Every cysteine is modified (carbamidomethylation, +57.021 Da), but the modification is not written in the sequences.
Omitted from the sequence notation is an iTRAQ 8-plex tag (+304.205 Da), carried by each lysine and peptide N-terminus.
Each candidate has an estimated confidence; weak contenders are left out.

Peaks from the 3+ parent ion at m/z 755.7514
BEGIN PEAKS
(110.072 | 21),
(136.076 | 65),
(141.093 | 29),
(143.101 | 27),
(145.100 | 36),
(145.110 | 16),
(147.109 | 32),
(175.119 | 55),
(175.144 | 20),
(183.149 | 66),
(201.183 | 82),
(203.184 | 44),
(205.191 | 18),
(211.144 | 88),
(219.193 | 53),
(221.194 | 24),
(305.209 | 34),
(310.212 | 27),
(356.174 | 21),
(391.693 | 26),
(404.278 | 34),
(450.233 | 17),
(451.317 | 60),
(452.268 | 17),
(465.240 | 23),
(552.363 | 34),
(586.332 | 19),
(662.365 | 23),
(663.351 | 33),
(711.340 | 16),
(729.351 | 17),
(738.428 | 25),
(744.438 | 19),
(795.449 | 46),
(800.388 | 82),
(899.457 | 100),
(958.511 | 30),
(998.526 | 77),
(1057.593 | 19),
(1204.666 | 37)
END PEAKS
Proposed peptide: CYTAVVPLVYGGETK
Posterior probability: 0.99
Mods: only the fixed ones
Elemental formula: C89[13C]14H165N23[15N]2O29S
Error: -0.5 ppm
Explained intensity: 40%
Backbone bonds with an ion: 10 of 14
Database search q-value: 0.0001
From protein: Immunoglobulin J chain (JCHAIN, P01591)
Residues: 131-145
Organism: Homo sapiens
Precursor neutral mass: 2264.232 Da
Order taken from the database: Y2-T3, P7-V9, G12-E13
Fragment annotation:
- 136.076: Imm-Y
- 310.212: int VPL
- 451.317: y(1)
- 465.240: b(1)
- 552.363: y(2)
- 711.340: b(3)-H2O
- 729.351: b(3)
- 738.428: y(4)
- 795.449: y(5)
- 800.388: b(4)
- 899.457: b(5)
- 958.511: y(6)
- 998.526: b(6)

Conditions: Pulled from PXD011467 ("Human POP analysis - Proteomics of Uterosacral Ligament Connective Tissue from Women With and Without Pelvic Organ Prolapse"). Sample from Homo sapiens. Sample conditions: material: uterosacral ligament connective tissue. The peptides result from digestion with trypsin. Run on Q Exactive.